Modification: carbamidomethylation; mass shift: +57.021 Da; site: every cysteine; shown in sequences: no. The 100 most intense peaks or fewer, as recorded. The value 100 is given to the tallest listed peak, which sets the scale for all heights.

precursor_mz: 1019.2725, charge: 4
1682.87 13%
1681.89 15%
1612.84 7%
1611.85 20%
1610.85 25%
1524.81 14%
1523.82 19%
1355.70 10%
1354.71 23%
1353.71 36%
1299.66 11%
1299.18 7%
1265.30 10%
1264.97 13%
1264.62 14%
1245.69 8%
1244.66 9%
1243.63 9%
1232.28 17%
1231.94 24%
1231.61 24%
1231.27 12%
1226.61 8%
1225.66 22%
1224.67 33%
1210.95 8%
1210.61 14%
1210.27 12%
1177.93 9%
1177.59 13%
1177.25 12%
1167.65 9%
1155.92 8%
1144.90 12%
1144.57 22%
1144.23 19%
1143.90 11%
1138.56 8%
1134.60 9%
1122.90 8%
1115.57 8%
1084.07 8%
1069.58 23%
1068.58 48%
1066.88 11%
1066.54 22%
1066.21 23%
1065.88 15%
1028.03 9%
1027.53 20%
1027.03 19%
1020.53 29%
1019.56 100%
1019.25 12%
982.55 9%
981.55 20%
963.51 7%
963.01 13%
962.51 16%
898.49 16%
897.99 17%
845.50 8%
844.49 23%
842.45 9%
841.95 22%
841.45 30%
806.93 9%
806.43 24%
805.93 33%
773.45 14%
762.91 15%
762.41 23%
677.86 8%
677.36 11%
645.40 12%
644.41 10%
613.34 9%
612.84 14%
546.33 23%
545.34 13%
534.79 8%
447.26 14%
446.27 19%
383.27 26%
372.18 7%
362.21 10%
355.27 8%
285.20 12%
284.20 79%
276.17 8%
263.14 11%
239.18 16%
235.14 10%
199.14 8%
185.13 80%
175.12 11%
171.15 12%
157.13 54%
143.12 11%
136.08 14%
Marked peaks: 175.12 y_1 +R, 276.17 y_2 +T, 446.27 y_4 +GI, 545.34 y_5 +V, 644.41 y_6 +V, 773.45 y_7 +E, 844.49 y_8 +A, 981.55 y_9 +H, 1068.58 y_10 +S, 534.79 y_10^2, 1167.65 y_11 +V, 1224.67 y_12 +G, 612.84 y_12^2, 1353.71 y_13 +E, 677.36 y_13^2, 1143.90 y_33^3, 1231.27 y_35^3 +YV, 185.13 b_2 +AL, 284.20 b_3 +V, 383.27 b_4 +V, 546.33 b_5 +Y, 645.40 b_6 +V, 1210.27 b_35^3, 157.13 a_2, 355.27 a_4, 171.15 int(VV-28), 199.14 int(VV), 235.14 int(VY-28), 263.14 int(VY), 362.21 int(VVY), 372.18 int(LEE), 136.08 immonium Y, 285.20 b_3 M+1, 613.34 y_12^2 M+1, 677.86 y_13^2 M+1, 845.50 y_8 M+1, 982.55 y_9 M+1, 1069.58 y_10 M+1, 1144.23 y_33^3 M+1, 1144.57 y_33^3 M+2, 1144.90 y_33^3 M+3, 1210.61 b_35^3 M+1, 1210.95 b_35^3 M+2, 1231.61 y_35^3 M+1, 1231.94 y_35^3 M+2, 1232.28 y_35^3 M+3, 1354.71 y_13 M+1
Ranked matches:
1) ALVVYVSMPEKTEGGTDTLEELASSIEGVSHAEVVGITR (prob. 90%)
Elemental formula: C176H289N45O63S | Calculated mass: 4073.0515 Da | Error: +2.3 ppm | Explained intensity: 51% | Backbone bonds with an ion: 17 of 38 | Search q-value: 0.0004 | Observed mass: 4073.061 Da

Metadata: Experimental condition: organism: Metallosphaera javensis; material: whole cells; treatment: none (host monoculture). Proteins were cut into peptides with trypsin. Spectra were acquired by HCD fragmentation; the instrument was Orbitrap Exploris 480.